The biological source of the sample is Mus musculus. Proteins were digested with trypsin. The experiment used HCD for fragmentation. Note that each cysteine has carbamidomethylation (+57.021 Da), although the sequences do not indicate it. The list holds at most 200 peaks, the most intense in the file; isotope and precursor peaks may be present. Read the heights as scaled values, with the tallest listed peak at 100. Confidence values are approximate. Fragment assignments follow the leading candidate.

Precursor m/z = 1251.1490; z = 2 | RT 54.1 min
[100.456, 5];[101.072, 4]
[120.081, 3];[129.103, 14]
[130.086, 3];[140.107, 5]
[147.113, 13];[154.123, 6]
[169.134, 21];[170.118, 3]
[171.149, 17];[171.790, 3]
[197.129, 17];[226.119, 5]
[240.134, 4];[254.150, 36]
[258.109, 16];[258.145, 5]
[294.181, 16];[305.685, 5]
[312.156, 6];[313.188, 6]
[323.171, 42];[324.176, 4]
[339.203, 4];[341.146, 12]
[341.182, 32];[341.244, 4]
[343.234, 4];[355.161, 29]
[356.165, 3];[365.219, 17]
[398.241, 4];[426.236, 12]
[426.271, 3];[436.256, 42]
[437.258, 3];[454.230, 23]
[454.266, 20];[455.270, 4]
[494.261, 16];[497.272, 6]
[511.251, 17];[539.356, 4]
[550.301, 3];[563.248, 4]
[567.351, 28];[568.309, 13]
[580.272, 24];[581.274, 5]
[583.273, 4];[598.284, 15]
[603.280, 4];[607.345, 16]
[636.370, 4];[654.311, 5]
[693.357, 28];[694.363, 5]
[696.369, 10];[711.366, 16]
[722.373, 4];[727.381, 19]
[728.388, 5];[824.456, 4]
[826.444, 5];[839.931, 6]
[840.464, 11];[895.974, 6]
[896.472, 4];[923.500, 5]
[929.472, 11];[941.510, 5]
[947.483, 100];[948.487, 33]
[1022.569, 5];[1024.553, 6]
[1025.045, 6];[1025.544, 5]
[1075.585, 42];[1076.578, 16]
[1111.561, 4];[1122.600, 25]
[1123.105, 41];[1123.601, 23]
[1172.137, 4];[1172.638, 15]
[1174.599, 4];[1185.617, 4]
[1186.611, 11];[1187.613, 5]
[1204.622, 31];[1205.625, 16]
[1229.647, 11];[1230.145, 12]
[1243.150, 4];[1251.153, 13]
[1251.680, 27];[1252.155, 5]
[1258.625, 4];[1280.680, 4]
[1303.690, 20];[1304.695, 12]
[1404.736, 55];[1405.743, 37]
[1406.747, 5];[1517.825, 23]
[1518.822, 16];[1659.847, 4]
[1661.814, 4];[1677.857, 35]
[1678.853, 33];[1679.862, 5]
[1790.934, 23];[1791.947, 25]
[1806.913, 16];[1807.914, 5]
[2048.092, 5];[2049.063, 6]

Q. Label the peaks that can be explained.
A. immonium Q = 101.072, immonium F = 120.081, y1-18 = 129.103, y1-17 = 130.086, y1 = 147.113, internal VP-28 = 169.134, internal VP = 197.129, internal PQ = 226.119, internal EK-18 = 240.134, internal PVG = 254.150, b2 = 258.109, internal EK = 258.145, y2 = 294.181, internal PQD = 341.146, internal PVGS = 341.182, b3 = 355.161, b3 isotope = 356.165, y3 = 365.219, a4 = 426.236, b4 = 454.230, internal VEKP = 454.266, internal VEKP isotope = 455.270, y4 = 494.261, b5 = 511.251, internal PVGSII = 567.351, b6-18 = 580.272, b6-18 isotope = 581.274, internal PQDIE = 583.273, b6 = 598.284, y5 = 607.345, internal PQDIEA = 654.311, b7-18 = 693.357, b7-18 isotope = 694.363, b7 = 711.366, y6 = 722.373, b8 = 824.456, b15(2+) = 826.444, y15(2+) = 895.974, y15(2+) isotope = 896.472, y8-18 = 929.472, y8 = 947.483, y8 isotope = 948.487, y9 = 1075.585, y20(2+) = 1122.600, y20(2+) isotope = 1123.105, y20(2+) 2nd isotope = 1123.601, y21(2+) = 1172.137, y10-18 = 1186.611, y10-18 isotope = 1187.613, y10 = 1204.622, y10 isotope = 1205.625, precursor(2+) = 1251.153, y11 = 1303.690, y11 isotope = 1304.695, y12 = 1404.736, y12 isotope = 1405.743, y12 2nd isotope = 1406.747, y13 = 1517.825, y13 isotope = 1518.822, y14-18 = 1659.847, y14 = 1677.857, y14 isotope = 1678.853, y14 2nd isotope = 1679.862, y15 = 1790.934, y15 isotope = 1791.947, y18 = 2048.092

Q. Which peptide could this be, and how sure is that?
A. (+43.01)-DVPVGSIICITVEKPQDIEAFK
Match probability: 90%

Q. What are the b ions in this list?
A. b2, b3, b4, b5, b6, b7, b8 and b15.

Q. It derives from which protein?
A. Dihydrolipoyllysine-residue acetyltransferase component of pyruvate dehydrogenase complex, mitochondrial (Dlat, Q8BMF4), residues 155 to 176.

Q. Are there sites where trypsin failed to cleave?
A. Missed sites: 0.

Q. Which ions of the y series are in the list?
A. y1, y2, y3, y4, y5, y6, y8, y9, y10, y11, y12, y13, y14, y15, y18, y20 and y21.